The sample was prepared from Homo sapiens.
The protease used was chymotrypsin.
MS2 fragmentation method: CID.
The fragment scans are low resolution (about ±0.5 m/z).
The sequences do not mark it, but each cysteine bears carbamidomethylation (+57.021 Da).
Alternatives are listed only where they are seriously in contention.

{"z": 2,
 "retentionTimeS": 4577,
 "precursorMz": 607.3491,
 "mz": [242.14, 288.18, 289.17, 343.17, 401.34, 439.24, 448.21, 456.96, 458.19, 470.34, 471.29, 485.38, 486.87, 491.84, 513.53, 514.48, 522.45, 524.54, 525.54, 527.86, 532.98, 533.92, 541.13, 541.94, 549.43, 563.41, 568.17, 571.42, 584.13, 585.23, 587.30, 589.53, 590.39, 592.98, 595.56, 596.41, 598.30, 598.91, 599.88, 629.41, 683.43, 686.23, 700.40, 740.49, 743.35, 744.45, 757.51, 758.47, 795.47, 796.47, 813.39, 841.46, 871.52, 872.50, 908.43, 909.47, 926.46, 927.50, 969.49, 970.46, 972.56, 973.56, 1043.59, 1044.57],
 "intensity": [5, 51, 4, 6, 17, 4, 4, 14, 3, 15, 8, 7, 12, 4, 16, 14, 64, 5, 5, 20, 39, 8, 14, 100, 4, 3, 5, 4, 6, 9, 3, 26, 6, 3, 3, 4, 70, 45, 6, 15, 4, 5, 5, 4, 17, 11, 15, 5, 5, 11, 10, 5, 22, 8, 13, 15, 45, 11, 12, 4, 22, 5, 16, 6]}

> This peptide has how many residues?
It has 11 residues.

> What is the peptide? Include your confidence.
GIATNQDLIRL (0.99)

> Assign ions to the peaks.
- 242.14: b3
- 288.18: y2
- 343.17: b4
- 401.34: y3
- 439.24: b5-H2O
- 486.87: y8 2+
- 513.53: y9-H2O 2+
- 522.45: y9 2+
- 541.94: b10 2+
- 585.23: b6
- 598.30: prec-H2O 2+
- 629.41: y5
- 700.40: b7
- 740.49: y6-NH3
- 757.51: y6
- 758.47: y6 isotope
- 795.47: b8-H2O
- 796.47: b8-NH3
- 813.39: b8
- 871.52: y7
- 872.50: y7 isotope
- 908.43: b9-H2O
- 909.47: b9-NH3
- 926.46: b9
- 927.50: b9 isotope
- 972.56: y8
- 973.56: y8 isotope
- 1043.59: y9
- 1044.57: y9 isotope